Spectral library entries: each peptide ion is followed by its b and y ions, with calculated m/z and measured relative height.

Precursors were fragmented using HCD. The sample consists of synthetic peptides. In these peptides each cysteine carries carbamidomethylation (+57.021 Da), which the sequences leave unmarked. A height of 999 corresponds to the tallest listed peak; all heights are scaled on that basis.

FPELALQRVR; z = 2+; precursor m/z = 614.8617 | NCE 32
175.119 (384) y1
245.128 (154) b2
374.171 (154) b3
428.280 (461) y7++
492.801 (154) y8++
541.327 (999) y9++
742.468 (154) y6
1054.604 (77) b9

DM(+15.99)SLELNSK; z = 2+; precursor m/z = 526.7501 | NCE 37
147.113 (420) y1
234.145 (999) y2
263.070 (609) b2
348.188 (759) y3
350.102 (260) b3
461.272 (709) y4
590.314 (939) y5
703.398 (390) y6
790.430 (889) y7
937.466 (40) y8

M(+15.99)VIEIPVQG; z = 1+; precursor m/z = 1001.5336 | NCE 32
204.098 (390) y2
247.111 (470) b2
303.166 (60) y3
360.195 (699) b3
400.219 (699) y4
489.238 (999) b4
513.303 (130) y5
602.322 (120) b5
699.375 (20) b6

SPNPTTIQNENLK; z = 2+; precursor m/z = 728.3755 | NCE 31
147.113 (118) y1
185.092 (364) b2
260.197 (59) y2
299.135 (106) b3
374.240 (82) y3
396.188 (59) b4
497.235 (47) b5
503.282 (47) y4
579.312 (588) y10++
598.283 (47) b6
617.325 (176) y5
636.333 (153) y11++
684.859 (141) y12++
711.367 (82) b7
745.384 (294) y6
858.468 (223) y7
959.516 (317) y8
1060.563 (176) y9
1157.616 (999) y10
1271.659 (212) y11